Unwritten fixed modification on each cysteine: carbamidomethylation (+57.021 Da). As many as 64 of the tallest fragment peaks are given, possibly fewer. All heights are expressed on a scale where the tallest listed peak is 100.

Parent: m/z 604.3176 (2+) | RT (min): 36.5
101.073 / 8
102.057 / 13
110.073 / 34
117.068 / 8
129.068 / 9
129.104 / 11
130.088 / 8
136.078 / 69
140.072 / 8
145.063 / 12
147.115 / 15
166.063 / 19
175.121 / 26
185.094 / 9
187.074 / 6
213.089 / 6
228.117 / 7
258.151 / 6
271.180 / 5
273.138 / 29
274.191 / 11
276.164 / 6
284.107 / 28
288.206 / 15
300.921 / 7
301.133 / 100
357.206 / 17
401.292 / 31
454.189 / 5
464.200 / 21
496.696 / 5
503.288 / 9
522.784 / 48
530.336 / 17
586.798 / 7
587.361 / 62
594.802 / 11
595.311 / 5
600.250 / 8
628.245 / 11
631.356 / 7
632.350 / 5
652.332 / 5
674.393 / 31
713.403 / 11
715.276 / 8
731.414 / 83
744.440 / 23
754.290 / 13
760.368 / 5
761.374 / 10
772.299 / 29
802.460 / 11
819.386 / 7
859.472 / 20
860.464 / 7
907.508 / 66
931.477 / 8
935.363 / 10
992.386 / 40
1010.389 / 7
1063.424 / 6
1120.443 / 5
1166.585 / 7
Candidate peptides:
1. YHYLQNLEK, 99%
Modifications: none
Calculated monoisotopic mass: 1206.6033 Da
Matched intensity: 41%
Bonds covered: 6 of 8
Observed mass: 1206.621 Da
Order not fixed by the main ion series: L4-Q5, L7-E8
Interpreted peaks: imm Q 101.073 | imm E 102.057 | imm H 110.073 | y1-18 129.104 | y1-17 130.088 | imm Y 136.078 | y1 147.115 | y2-18 258.151 | a2 273.138 | b2 301.133 | b3 464.200 | y4 503.288 | y8^2 522.784 | prec-18^2 595.311 | y6 744.440 | b6 819.386 | y7 907.508

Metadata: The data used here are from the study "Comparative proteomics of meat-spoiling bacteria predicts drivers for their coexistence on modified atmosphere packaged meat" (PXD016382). Sample details: material: bacterial cells; medium: meat simulation medium; time: exponential growth phase. The proteins underwent trypsin digestion. Spectra were acquired by HCD fragmentation; the instrument was Q Exactive HF-X.